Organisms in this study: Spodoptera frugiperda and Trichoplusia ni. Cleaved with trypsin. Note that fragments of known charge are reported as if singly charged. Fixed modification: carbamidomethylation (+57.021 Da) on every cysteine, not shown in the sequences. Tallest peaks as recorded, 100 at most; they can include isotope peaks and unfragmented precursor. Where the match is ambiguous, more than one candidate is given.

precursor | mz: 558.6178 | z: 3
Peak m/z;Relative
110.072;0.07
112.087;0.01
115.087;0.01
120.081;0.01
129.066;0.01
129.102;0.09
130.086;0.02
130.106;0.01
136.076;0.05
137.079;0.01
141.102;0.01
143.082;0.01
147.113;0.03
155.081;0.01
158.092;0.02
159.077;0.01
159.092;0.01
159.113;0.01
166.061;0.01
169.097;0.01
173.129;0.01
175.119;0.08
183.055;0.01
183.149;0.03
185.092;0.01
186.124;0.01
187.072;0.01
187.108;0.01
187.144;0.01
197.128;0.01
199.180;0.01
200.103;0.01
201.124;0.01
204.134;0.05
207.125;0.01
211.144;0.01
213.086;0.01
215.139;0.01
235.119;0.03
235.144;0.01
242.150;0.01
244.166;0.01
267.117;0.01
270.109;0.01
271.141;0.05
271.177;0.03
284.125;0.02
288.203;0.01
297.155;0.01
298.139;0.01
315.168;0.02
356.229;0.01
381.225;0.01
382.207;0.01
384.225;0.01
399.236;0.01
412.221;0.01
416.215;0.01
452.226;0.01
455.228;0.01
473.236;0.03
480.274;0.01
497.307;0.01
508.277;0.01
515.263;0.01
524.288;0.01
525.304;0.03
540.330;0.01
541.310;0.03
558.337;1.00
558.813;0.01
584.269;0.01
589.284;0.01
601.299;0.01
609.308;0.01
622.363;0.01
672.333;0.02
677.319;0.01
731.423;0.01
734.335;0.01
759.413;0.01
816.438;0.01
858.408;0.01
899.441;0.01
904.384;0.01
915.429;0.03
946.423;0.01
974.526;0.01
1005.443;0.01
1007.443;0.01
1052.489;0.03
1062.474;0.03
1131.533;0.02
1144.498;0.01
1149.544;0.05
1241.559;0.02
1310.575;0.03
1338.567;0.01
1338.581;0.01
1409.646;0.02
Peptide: KGEPIPHGWAQGPDGK, 99%
Modified residues: none; Precursor mass error: -0.3 ppm; Backbone bonds with an ion: 13 of 15; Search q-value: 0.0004; Measured neutral mass: 1672.832 Da
Fragment assignments: y(1) +K (147.113), y(2) +G (204.134), y(4) +PD (416.215), y(5) +G (473.236), y(6) +Q (601.299), y(7) +A (672.333), y(8) +W (858.408), y(9) +G (915.429), y(10) +H (1052.489), y(11) +P (1149.544), b(2) +KG (186.124), b(3) +E (315.168), b(4) +P (412.221), b(5) +I (525.304), b(6) +P (622.363), b(7) +H (759.413), b(8) +G (816.438), y(1)-H2O (129.102), y(1)-NH3 (130.086), y(2)-NH3 (187.108), y(5)-H2O (455.228), y(6)-NH3 (584.269), y(11)-H2O (1131.533), b(2)-NH3 (169.097), b(3)-H2O (297.155), b(3)-NH3 (298.139), b(5)-NH3 (508.277), a(4) (384.225), a(5) (497.307), a(7) (731.423), int(GPD) (270.109), int(GEP) (284.125), int(PHGWAQ) (677.319), imm(H) (110.072), imm(W) (159.092), y(1)-H2O isotope (130.106)